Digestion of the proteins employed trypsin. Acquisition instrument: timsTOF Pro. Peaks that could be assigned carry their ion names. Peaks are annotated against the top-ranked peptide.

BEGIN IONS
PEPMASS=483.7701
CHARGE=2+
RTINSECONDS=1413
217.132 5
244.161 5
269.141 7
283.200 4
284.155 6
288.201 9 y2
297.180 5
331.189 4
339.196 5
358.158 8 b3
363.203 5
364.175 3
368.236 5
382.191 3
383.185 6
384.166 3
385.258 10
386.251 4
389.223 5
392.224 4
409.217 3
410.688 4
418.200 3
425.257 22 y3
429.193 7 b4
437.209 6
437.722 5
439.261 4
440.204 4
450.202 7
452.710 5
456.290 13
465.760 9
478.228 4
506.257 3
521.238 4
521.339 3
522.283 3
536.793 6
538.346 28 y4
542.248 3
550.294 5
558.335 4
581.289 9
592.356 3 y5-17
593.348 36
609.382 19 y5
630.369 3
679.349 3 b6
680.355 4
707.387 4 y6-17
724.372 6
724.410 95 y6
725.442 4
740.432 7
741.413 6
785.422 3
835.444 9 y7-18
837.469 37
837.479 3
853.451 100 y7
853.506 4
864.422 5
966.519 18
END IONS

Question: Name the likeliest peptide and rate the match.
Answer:
- LEDAIHIR, 0.99
Probably co-isolated: GAPFHAPLR, 2+, precursor 483.27. Ions: y3 at 385.258 | y4 at 456.290 | y5 at 593.348 | y7 at 837.469